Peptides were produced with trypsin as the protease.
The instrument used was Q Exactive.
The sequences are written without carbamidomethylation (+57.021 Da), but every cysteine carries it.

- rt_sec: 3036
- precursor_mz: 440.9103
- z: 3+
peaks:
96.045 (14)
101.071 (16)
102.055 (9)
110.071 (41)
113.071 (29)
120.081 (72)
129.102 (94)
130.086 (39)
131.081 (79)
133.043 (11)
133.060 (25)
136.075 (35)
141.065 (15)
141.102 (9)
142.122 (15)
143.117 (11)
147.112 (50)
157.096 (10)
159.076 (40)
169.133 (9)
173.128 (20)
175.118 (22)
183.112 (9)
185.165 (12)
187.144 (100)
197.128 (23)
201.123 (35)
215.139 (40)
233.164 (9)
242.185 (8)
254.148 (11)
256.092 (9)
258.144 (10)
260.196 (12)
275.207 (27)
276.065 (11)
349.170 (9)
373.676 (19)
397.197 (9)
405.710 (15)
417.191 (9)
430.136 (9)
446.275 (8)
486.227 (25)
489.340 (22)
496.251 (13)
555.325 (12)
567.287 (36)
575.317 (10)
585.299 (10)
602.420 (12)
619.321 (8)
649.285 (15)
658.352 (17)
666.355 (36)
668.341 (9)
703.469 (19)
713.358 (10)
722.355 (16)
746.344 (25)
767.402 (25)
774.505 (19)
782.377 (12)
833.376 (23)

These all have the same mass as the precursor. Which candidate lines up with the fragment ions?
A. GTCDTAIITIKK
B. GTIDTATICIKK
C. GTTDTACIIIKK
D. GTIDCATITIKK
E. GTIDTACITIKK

Option D.

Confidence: 0.99
Assignments:
129.102	y1-18
130.086	y1-17
131.081	a2
133.043	imm(C(cam))
141.065	b2-18
147.112	y1
159.076	b2
254.148	b3-18
275.207	y2
489.340	y4
602.420	y5
703.469	y6
774.505	y7